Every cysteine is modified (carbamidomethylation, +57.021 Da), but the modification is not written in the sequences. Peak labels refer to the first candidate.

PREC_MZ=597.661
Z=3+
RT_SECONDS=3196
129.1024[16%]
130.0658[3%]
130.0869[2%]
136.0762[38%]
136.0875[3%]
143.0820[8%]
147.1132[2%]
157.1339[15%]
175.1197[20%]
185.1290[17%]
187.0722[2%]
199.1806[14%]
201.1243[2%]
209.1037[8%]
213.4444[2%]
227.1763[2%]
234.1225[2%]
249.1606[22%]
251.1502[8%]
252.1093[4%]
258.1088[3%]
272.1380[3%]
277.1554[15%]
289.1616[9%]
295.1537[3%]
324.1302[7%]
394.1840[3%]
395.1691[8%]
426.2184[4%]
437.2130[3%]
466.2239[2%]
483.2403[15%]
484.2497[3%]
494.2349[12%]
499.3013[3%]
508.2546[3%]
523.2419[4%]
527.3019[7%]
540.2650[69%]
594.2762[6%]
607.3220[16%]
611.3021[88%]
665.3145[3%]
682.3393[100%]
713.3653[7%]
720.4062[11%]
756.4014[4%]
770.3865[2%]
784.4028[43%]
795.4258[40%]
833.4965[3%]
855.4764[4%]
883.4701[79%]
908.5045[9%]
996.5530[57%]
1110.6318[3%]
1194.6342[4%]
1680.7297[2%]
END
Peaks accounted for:
Imm-Y 136.0762
int. AA 143.0820
int. LA-CO 157.1339
y1 175.1197
int. LA 185.1290
int. AD 187.0722
int. LI-CO 199.1806
int. HA 209.1037
int. LI 227.1763
a2 249.1606
int. IH 251.1502
int. HN 252.1093
int. ADA 258.1088
y2-NH3 272.1380
b2 277.1554
y2 289.1616
int. HAD 324.1302
int. HADA 395.1691
y3 426.2184
int. IHAD 437.2130
y4-NH3 466.2239
y4 483.2403
a4 499.3013
y5-NH3 523.2419
b4 527.3019
y5 540.2650
y6-NH3 594.2762
y6 611.3021
y7-NH3 665.3145
y7 682.3393
b6 713.3653
a7 756.4014
b7 784.4028
y8 795.4258
a8 855.4764
b8 883.4701
y9 908.5045
b9 996.5530
Proposed peptides:
1) YLIHADAVILAAGGHNR | high, 99%
Monoisotopic mass: 1789.9588 Da
Matched intensity: 89%
Backbone bonds with an ion: 13 of 16
Neutral mass: 1789.961 Da
Order taken from the database: Y1-L2, I3-H4, A5-D6

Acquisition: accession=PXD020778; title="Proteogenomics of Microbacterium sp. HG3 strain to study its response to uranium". organism=Microbacterium sp. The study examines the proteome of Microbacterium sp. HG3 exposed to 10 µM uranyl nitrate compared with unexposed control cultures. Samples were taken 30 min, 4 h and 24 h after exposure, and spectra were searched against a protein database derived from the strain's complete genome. Experimental condition: strain: HG3. Digestion was done with trypsin. Instrument for these spectra: Q Exactive HF.